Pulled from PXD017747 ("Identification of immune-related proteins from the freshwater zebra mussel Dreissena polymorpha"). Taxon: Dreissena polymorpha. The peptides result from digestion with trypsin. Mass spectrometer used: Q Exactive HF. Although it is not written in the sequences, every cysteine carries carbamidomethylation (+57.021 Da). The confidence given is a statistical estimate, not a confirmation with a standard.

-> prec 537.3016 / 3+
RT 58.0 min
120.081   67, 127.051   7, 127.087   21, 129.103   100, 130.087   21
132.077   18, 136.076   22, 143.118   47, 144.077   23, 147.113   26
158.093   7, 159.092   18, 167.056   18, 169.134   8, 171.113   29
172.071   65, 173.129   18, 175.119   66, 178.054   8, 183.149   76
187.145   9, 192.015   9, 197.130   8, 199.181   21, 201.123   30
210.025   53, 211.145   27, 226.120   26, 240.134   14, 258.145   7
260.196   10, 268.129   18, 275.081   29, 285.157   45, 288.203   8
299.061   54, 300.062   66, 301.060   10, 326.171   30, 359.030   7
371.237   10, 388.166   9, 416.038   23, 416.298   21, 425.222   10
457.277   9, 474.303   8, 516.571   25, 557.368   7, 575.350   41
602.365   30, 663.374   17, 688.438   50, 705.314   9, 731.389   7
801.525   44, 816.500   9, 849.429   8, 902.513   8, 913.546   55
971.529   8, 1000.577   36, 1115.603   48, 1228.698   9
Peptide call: NGLPLDSPTIADKLR
Reliability: 99%
Mods: none; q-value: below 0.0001; Source protein: Sulfatase N-terminal domain-containing protein (DPMN_082370, A0A9D3Y7I1); Protein's organism: Dreissena polymorpha; Observed mass: 1608.883 Da
Identified fragments: 144.077 a2 | 158.093 y1-NH3 | 172.071 b2 | 175.119 y1 | 268.129 b3-NH3 | 285.157 b3 | 288.203 y2 | 326.171 internal-PLD | 416.298 y3 | 457.277 y8²⁺ | 602.365 y5 | 663.374 y12²⁺ | 816.500 y7 | 913.546 y8 | 1000.577 y9 | 1115.603 y10 | 1228.698 y11
Probably mixed in: NCLLTVSIR [z=2] - 275.081 b2 | 388.166 b3 | 474.303 y4 | 575.350 y5 | 688.438 y6